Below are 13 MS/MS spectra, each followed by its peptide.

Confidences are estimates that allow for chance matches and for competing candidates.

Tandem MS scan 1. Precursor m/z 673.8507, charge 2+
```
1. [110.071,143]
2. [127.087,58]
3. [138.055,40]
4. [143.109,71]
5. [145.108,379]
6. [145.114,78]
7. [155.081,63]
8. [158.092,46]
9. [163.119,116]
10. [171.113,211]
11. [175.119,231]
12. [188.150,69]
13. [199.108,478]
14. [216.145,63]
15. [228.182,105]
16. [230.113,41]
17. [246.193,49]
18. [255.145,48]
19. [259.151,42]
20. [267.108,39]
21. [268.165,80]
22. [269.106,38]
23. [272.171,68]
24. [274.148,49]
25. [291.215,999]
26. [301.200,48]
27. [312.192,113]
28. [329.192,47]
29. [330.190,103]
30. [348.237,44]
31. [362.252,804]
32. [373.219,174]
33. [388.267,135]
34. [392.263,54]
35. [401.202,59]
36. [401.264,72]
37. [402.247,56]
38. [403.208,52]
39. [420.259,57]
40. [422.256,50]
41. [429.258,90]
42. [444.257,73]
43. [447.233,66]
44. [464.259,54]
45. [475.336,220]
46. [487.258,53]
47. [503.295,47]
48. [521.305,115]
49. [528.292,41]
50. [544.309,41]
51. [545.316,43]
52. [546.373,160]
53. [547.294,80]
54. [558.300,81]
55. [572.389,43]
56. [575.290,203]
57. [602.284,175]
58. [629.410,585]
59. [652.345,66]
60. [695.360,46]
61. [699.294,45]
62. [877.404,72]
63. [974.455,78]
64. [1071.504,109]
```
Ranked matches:
1) [iTRAQ4plex]-ANVEHMTEK[iTRAQ4plex]: 0.99
Elemental formula: C51[13C]6H95N15[15N]2O18S | Explained intensity: 30% | Stretches of unproven order: none
Labelled peaks: imm. H = 110.07; cleaved tag = 145.11; a1 = 188.15; b1 = 216.15; y1 = 291.22; b2 = 330.19; a3 = 401.26; y2-H2O = 402.25; y2 = 420.26; b3 = 429.26; y3-H2O = 503.30; y3 = 521.31; b4 = 558.30; y4 = 652.35; b5 = 695.36

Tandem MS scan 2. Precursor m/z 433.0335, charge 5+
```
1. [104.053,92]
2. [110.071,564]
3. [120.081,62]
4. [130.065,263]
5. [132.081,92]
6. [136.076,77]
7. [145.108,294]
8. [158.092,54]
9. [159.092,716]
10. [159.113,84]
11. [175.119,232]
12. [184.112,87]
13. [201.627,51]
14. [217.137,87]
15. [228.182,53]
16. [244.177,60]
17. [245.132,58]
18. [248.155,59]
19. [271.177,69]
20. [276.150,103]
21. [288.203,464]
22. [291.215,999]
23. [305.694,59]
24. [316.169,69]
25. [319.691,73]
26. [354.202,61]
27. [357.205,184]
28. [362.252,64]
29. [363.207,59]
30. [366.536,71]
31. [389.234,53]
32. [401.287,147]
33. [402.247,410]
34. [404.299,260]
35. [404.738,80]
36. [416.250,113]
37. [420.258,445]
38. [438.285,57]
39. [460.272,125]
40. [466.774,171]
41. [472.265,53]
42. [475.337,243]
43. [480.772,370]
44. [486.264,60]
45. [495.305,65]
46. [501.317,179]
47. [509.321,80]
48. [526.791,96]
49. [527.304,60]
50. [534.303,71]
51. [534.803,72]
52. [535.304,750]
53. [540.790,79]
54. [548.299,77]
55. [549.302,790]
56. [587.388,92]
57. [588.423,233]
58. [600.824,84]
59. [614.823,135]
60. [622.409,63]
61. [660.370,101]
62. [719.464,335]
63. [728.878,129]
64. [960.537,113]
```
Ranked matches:
1) [iTRAQ4plex]-RK[iTRAQ4plex]EEEHMIDWVEK[iTRAQ4plex]: 0.99
Elemental formula: C87[13C]9H153N24[15N]3O27S | Explained intensity: 50% | Stretches of unproven order: R1-E4, I8-D9, W10-V11
Labelled peaks: imm. M = 104.05; imm. H = 110.07; cleaved tag = 145.11; imm. W = 159.09; y2-H2O(2+) = 201.63; internal MI-CO = 217.14; internal MI = 245.13; y1 = 291.22; b6(3+) = 366.54; y2-H2O = 402.25; b4(2+) = 416.25; y2 = 420.26; b5(2+) = 480.77; y3-H2O = 501.32; b6-NH3(2+) = 540.79; b6(2+) = 549.30; b7(2+) = 614.82; b9(2+) = 728.88; b5 = 960.54

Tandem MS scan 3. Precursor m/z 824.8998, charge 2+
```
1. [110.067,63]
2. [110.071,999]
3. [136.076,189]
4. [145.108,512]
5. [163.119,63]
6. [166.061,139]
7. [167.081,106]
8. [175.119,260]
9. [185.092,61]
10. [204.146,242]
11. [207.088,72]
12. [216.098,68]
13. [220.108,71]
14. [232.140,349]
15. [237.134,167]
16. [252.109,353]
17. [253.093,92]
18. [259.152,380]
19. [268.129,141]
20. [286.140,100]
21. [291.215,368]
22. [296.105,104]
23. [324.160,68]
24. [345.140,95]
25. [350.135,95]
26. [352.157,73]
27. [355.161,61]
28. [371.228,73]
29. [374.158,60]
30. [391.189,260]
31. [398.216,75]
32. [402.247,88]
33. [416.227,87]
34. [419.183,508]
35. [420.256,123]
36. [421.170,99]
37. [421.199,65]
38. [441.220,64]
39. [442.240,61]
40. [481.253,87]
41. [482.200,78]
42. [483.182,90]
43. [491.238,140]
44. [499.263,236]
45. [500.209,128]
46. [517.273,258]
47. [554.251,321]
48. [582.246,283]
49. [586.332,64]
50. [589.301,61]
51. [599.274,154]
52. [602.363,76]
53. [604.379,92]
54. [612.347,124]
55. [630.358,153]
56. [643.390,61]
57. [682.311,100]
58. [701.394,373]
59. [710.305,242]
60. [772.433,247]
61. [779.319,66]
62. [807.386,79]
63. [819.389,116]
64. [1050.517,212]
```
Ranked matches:
1) [iTRAQ4plex]-SPSTIAAYDVHNTE: 0.99
Elemental formula: C68[13C]3H109N18[15N]O26 | Explained intensity: 57% | Stretches of unproven order: P2-S3, Y8-D9, H11-E14
Labelled peaks: imm. H = 110.07; imm. Y = 136.08; cleaved tag = 145.11; internal PS-H2O = 167.08; internal PS = 185.09; a1 = 204.15; internal NT = 216.10; b1 = 232.14; internal VH = 237.13; internal HN = 252.11; internal PST-H2O = 268.13; internal PST = 286.14; y3-H2O = 345.14; internal AYD = 350.14; b3-H2O = 398.22; b3 = 416.23; internal AAYD = 421.17; y4-H2O = 482.20; y4-NH3 = 483.18; b4-H2O = 499.26; y4 = 500.21; b4 = 517.27; y5-NH3 = 582.25; y5 = 599.27; a5 = 602.36; b5-H2O = 612.35; b5 = 630.36; b6 = 701.39; b7 = 772.43; b9 = 1050.52

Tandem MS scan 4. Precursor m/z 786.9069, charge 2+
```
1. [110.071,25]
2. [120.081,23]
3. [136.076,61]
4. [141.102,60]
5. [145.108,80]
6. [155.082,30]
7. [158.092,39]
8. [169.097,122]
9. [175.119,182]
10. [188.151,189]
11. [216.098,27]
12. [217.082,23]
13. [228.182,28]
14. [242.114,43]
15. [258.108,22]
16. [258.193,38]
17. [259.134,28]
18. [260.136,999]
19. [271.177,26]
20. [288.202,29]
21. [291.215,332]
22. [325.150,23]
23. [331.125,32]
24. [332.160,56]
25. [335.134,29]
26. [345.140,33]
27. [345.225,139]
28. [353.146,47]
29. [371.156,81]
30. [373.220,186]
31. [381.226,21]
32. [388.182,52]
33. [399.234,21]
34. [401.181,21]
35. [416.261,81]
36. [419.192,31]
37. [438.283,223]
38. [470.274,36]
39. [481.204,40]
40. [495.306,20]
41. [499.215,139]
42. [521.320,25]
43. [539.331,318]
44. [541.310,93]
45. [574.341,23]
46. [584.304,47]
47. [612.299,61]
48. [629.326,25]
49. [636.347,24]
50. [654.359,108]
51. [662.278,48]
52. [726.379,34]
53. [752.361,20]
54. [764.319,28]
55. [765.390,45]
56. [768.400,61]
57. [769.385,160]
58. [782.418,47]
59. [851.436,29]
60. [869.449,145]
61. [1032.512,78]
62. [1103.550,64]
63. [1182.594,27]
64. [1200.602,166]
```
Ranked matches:
1) [iTRAQ4plex]-DIPAYSQDTFK[iTRAQ4plex]: 0.99
Elemental formula: C66[13C]6H109N15[15N]2O22 | Explained intensity: 68% | Stretches of unproven order: none
Labelled peaks: imm. F = 120.08; imm. Y = 136.08; internal PA-CO = 141.10; cleaved tag = 145.11; internal PA = 169.10; internal SQ = 216.10; internal DT = 217.08; b1 = 260.14; y1 = 291.22; internal SQD = 331.13; internal PAY = 332.16; internal QDT = 345.14; a2 = 345.23; b2 = 373.22; internal PAYS = 419.19; y2 = 438.28; b3 = 470.27; y3-H2O = 521.32; y3 = 539.33; b4 = 541.31; y4-H2O = 636.35; y4 = 654.36; internal PAYSQD = 662.28; y5-NH3 = 765.39; y5 = 782.42; y6-H2O = 851.44; y6 = 869.45; y7 = 1032.51; y8 = 1103.55; y9-H2O = 1182.59; y9 = 1200.60

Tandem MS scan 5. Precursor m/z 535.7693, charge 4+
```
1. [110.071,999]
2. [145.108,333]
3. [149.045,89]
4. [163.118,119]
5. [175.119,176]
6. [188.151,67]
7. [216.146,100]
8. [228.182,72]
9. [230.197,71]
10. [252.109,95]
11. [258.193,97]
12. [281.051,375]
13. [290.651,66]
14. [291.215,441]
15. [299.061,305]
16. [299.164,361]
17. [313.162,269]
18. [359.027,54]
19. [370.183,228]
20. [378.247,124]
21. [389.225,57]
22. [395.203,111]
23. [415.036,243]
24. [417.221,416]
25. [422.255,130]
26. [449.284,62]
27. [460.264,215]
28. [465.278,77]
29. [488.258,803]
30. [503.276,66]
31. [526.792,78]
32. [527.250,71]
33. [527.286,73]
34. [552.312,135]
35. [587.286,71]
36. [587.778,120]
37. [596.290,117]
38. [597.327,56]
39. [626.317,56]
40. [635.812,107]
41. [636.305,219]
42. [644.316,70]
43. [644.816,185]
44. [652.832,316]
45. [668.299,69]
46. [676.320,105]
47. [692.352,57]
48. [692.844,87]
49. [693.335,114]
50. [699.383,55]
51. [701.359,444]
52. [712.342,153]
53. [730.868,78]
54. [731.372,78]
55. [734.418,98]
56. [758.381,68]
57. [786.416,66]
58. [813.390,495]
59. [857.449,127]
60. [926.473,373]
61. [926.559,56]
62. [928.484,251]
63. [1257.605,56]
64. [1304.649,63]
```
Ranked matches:
1) [iTRAQ4plex]-ASNAHNPPSDRDK[iTRAQ4plex]ESNI: 0.99
Elemental formula: C82[13C]6H142N28[15N]2O32 | Explained intensity: 43% | Stretches of unproven order: S2-N3, P8-D10, R11-D12, K13-I17
Labelled peaks: imm. H = 110.07; cleaved tag = 145.11; a1 = 188.15; b1 = 216.15; b5(2+) = 313.16; b6(2+) = 370.18; a3 = 389.23; b3 = 417.22; a4 = 460.26; b4 = 488.26; y7(2+) = 503.28; y10-NH3(2+) = 644.32; y10(2+) = 652.83; internal PPSDRD = 668.30; y11-H2O(2+) = 692.35; y11-NH3(2+) = 692.84; y11(2+) = 701.36; y5 = 734.42; y12(2+) = 758.38; y10 = 1304.65

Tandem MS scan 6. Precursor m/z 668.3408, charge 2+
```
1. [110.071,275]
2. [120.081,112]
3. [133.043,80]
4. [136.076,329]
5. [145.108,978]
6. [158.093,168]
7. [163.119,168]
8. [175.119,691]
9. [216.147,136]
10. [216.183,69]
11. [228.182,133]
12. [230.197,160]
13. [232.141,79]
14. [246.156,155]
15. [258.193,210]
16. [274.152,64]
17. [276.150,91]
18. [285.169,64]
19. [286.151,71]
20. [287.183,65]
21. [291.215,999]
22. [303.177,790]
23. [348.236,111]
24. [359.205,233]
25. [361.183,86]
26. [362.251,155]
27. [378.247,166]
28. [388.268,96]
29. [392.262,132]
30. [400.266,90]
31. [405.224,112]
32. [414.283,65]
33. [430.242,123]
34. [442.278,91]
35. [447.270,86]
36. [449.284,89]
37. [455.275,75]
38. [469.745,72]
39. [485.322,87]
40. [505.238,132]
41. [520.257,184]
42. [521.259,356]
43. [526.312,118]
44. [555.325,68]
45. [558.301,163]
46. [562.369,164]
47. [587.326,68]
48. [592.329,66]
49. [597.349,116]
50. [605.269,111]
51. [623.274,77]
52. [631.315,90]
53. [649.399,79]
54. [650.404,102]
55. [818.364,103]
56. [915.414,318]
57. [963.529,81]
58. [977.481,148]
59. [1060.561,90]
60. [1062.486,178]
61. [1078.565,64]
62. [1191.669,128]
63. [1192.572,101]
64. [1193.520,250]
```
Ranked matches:
1) [iTRAQ4plex]-VDAQFGGVDQR: 0.99
Elemental formula: C54[13C]3H90N17[15N]O19 | Explained intensity: 33% | Stretches of unproven order: V1-D2, G6-D9
Labelled peaks: imm. F = 120.08; cleaved tag = 145.11; y1-NH3 = 158.09; y1 = 175.12; a1 = 216.18; y2-H2O = 285.17; y2-NH3 = 286.15; y2 = 303.18; b2 = 359.21; b3 = 430.24; b4 = 558.30; y6 = 631.32; y9 = 977.48

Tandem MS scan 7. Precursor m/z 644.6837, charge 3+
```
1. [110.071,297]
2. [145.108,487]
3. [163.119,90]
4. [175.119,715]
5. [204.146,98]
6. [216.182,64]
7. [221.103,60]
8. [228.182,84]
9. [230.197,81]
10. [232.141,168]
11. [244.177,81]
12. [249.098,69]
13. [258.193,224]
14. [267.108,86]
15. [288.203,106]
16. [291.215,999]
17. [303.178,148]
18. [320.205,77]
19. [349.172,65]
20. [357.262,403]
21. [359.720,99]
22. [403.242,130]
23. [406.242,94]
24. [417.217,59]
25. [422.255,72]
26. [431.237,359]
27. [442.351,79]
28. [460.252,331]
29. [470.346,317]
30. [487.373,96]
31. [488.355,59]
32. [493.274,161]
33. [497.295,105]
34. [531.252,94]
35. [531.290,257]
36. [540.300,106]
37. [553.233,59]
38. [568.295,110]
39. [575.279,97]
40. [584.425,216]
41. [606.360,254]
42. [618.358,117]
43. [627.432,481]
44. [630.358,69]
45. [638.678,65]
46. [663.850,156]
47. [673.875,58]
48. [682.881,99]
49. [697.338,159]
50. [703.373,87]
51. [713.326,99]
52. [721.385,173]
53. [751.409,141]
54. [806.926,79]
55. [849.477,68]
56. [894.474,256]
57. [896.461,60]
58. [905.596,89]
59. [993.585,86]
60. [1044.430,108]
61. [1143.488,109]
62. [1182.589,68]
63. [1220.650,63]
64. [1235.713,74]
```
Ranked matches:
1) [iTRAQ4plex]-SAQHELEK[iTRAQ4plex]DLSDK[iTRAQ4plex]: 0.99
Elemental formula: C74[13C]9H138N21[15N]3O28 | Explained intensity: 49% | Stretches of unproven order: L6-E7
Labelled peaks: imm. H = 110.07; cleaved tag = 145.11; a1 = 204.15; b1 = 232.14; internal HE-H2O = 249.10; internal HE = 267.11; y1 = 291.22; b2 = 303.18; b5(2+) = 349.17; a3 = 403.24; y2 = 406.24; b3 = 431.24; y3 = 493.27; y6(2+) = 497.30; a4 = 540.30; b4 = 568.30; y4 = 606.36; y8(2+) = 618.36; internal LEK[iTRAQ4plex]D = 630.36; precursor-H2O(3+) = 638.68; b9(2+) = 663.85; y9-H2O(2+) = 673.88; y9(2+) = 682.88; b5 = 697.34; y5-H2O = 703.37; y5 = 721.39; y10(2+) = 751.41; y11-NH3(2+) = 806.93; y6 = 993.59; y8 = 1235.71

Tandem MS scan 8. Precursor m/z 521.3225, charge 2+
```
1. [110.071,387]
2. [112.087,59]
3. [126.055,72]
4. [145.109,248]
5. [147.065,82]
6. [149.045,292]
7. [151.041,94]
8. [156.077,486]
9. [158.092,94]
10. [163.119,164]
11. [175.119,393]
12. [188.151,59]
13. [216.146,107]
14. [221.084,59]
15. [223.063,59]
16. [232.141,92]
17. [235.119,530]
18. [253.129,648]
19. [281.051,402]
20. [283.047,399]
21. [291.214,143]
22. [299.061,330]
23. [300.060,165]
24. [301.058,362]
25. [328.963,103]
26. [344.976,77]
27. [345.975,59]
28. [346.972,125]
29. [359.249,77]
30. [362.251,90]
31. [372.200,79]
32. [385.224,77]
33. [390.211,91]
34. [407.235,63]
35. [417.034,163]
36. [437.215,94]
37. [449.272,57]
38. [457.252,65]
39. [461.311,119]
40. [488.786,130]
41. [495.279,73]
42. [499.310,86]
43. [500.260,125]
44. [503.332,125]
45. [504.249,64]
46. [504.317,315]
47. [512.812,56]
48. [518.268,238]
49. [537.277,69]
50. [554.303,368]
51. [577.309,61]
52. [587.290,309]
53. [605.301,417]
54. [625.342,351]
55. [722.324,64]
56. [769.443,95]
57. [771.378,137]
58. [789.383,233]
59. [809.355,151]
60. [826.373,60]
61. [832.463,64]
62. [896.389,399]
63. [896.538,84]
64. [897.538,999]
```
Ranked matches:
1) [iTRAQ4plex]-K[iTRAQ4plex]APPQGR: 0.90
Elemental formula: C40[13C]6H80N14[15N]2O11 | Explained intensity: 15% | Stretches of unproven order: P4-Q5
Labelled peaks: imm. R-NH3 = 112.09; cleaved tag = 145.11; y1-NH3 = 158.09; y1 = 175.12; y2 = 232.14; y4 = 457.25; precursor-NH3(2+) = 512.81; y5-NH3 = 537.28; y5 = 554.30; y6 = 625.34

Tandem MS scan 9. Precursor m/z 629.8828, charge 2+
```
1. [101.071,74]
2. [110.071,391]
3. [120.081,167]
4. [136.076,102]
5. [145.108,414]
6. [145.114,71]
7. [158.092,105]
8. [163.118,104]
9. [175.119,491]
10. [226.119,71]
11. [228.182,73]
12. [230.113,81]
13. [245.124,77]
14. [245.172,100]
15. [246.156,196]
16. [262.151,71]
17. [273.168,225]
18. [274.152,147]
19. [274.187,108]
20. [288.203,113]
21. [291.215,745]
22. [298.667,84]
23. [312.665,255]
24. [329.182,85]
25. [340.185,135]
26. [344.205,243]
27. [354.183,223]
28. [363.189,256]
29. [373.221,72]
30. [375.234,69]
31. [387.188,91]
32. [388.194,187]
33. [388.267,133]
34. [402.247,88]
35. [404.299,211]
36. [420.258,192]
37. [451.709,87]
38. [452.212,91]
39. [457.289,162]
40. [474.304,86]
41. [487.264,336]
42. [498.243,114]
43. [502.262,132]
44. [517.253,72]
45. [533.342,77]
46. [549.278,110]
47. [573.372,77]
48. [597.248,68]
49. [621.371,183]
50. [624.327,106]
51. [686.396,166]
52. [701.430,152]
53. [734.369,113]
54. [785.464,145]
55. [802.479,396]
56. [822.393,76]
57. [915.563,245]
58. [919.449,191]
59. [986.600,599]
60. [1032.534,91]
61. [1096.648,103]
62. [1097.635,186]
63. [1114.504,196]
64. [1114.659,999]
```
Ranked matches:
1) [iTRAQ4plex]-QAITQVVISR: 0.99
Elemental formula: C52[13C]3H99N16[15N]O16 | Explained intensity: 36% | Stretches of unproven order: none
Labelled peaks: imm. Q = 101.07; cleaved tag = 145.11; y1-NH3 = 158.09; y1 = 175.12; y2-NH3 = 245.12; a1 = 245.17; y2 = 262.15; b1 = 273.17; internal TQV = 329.18; b2 = 344.21; y3 = 375.23; b3 = 457.29; y4 = 474.30; y5 = 573.37; precursor-NH3(2+) = 621.37; b5 = 686.40; y6 = 701.43; b6 = 785.46; y7 = 802.48; y8 = 915.56; y9 = 986.60

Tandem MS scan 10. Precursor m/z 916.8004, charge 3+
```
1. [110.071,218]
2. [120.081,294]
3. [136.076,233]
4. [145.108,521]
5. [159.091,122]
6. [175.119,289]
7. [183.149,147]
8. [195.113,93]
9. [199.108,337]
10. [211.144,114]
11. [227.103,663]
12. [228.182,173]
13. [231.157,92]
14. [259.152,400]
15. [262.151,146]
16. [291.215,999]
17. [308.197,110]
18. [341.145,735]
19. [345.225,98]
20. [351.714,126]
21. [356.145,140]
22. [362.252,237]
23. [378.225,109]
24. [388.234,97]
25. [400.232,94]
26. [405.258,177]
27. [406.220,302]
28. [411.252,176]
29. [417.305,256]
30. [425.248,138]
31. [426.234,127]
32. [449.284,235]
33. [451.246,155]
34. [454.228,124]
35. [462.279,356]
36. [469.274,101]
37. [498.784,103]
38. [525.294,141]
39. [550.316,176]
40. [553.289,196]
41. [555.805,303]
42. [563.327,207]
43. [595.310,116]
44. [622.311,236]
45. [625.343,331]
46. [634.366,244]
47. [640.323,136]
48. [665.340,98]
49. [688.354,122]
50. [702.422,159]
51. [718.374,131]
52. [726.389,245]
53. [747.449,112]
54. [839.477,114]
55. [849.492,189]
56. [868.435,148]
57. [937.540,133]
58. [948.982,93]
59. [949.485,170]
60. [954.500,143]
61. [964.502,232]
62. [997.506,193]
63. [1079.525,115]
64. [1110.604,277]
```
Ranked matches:
1) [iTRAQ4plex]-K[iTRAQ4plex]PGMFFNPEESELDLTYGNK[iTRAQ4plex]: 0.99
Elemental formula: C116[13C]9H190N27[15N]3O37S | Explained intensity: 45% | Stretches of unproven order: P2-M4, P8-L13
Labelled peaks: imm. F = 120.08; imm. Y = 136.08; cleaved tag = 145.11; y1 = 291.22; internal NPE = 341.15; b4(2+) = 351.71; internal PEE = 356.15; y2-NH3 = 388.23; y2 = 405.26; b1 = 417.31; b5(2+) = 425.25; y3 = 462.28; b6(2+) = 498.78; y8-H2O(2+) = 525.29; b7(2+) = 555.81; y4 = 625.34; b4 = 702.42; y5 = 726.39; y6 = 839.48; b5 = 849.49; y7 = 954.50; b7 = 1110.60

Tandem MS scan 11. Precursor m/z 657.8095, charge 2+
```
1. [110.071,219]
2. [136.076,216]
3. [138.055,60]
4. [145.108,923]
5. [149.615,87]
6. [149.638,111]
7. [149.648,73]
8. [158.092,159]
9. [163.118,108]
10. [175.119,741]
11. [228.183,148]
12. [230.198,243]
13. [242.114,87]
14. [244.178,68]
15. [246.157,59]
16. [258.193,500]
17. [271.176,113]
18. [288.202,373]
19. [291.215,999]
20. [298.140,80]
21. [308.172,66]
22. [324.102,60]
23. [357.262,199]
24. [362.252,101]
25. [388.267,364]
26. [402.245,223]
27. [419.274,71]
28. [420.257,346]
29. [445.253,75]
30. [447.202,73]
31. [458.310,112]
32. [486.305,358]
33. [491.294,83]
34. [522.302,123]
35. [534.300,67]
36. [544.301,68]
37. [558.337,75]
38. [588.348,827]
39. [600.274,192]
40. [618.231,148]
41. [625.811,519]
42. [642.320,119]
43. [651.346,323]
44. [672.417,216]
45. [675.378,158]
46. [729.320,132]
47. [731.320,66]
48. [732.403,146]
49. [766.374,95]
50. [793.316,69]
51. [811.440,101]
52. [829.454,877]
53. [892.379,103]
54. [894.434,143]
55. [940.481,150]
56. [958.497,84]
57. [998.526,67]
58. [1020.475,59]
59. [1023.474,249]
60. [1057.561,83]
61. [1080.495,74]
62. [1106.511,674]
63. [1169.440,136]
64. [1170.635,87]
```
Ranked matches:
1) [iTRAQ4plex]-M[Oxidation]EQDEYALR: 0.99
Elemental formula: C52[13C]3H87N14[15N]O20S | Explained intensity: 33% | Stretches of unproven order: Y6-A7
Labelled peaks: imm. Y = 136.08; cleaved tag = 145.11; y1-NH3 = 158.09; y1 = 175.12; y2-NH3 = 271.18; y2 = 288.20; y4 = 522.30; b4-CH4SO = 600.27; precursor-CH4SO(2+) = 625.81; y5 = 651.35; b5-CH4SO = 729.32; y6 = 766.37; b5 = 793.32; b6-CH4SO = 892.38; y7 = 894.43; y8 = 1023.47

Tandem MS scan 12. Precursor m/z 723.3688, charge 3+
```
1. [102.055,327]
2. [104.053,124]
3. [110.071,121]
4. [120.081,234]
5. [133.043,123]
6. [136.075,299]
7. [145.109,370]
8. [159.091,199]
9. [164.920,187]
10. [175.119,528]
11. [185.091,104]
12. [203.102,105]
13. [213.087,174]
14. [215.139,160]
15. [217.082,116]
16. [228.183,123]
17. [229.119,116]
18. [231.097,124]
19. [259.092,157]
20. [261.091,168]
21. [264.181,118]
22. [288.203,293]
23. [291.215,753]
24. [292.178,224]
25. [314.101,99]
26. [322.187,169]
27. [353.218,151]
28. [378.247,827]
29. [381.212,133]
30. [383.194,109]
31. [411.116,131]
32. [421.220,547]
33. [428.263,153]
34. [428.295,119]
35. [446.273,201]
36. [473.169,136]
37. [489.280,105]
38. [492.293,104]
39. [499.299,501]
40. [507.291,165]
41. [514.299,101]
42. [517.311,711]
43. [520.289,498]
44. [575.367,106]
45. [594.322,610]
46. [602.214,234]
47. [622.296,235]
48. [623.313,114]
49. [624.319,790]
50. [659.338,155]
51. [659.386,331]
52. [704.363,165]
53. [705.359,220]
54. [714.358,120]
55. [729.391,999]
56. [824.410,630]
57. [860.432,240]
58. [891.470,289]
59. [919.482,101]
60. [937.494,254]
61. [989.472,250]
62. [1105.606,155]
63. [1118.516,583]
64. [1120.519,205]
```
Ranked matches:
1) [iTRAQ4plex]-ITSAPDMEEILTESESK[iTRAQ4plex]: 0.99
Elemental formula: C86[13C]6H154N20[15N]2O35S | Explained intensity: 57% | Stretches of unproven order: I1-S3, P5-D6, T12-E13
Labelled peaks: imm. E = 102.06; imm. M = 104.05; cleaved tag = 145.11; internal PD-CO = 185.09; internal TE-CO = 203.10; internal PD = 213.09; internal LT = 215.14; internal ES = 217.08; internal TE = 231.10; internal EE = 259.09; internal ME = 261.09; y1 = 291.22; y2 = 378.25; b3-H2O = 428.26; b3 = 446.27; internal PDME = 473.17; y3-H2O = 489.28; b4-H2O = 499.30; y3 = 507.29; b4 = 517.31; y4 = 594.32; internal PDMEE = 602.21; y5-H2O = 705.36; b6 = 729.39; y6 = 824.41; b7 = 860.43; y7-H2O = 919.48; y7 = 937.49; b8 = 989.47; b9 = 1118.52

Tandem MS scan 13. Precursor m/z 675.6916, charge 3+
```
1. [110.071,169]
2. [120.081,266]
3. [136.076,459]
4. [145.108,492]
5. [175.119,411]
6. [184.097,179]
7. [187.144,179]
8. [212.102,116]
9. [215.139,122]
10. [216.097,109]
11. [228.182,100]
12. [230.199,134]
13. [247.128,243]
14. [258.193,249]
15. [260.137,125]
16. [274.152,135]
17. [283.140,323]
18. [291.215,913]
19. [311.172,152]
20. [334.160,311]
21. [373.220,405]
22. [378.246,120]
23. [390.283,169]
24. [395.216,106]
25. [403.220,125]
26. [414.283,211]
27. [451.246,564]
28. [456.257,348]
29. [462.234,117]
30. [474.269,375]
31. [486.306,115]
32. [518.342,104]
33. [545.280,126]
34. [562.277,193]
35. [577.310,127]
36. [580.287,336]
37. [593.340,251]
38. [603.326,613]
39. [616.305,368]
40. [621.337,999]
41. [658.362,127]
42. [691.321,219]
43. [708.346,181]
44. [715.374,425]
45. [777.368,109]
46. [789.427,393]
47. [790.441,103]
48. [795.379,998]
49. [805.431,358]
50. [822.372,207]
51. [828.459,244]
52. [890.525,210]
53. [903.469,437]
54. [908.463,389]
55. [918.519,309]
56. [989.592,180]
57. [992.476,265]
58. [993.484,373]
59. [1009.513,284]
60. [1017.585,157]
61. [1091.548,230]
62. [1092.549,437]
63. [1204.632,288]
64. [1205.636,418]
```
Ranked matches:
1) [iTRAQ4plex]-EVTFPANLTISQEC[Carbamidomethyl]K[iTRAQ4plex]: 0.99
Elemental formula: C83[13C]6H145N21[15N]2O28S | Explained intensity: 54% | Stretches of unproven order: P5-A6
Labelled peaks: imm. F = 120.08; cleaved tag = 145.11; internal LT-CO = 187.14; internal LT = 215.14; internal SQ = 216.10; b1 = 274.15; internal PAN = 283.14; y1 = 291.22; b2 = 373.22; y2 = 451.25; b3-H2O = 456.26; b3 = 474.27; y3-H2O = 562.28; y3 = 580.29; a4 = 593.34; b4-H2O = 603.33; b4 = 621.34; y4-NH3 = 691.32; y4 = 708.35; y5-H2O = 777.37; b6 = 789.43; y5 = 795.38; b7 = 903.47; y6 = 908.46; y7-NH3 = 992.48; y7 = 1009.51

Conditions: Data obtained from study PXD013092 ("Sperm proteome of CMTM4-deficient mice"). The specimen is from Mus musculus. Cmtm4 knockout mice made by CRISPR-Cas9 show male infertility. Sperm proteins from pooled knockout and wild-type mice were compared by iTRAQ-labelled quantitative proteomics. The sample: material: sperm; itraq mix: Cmtm4 knockout and wild type. Protease used: trypsin. Instrument | Q Exactive.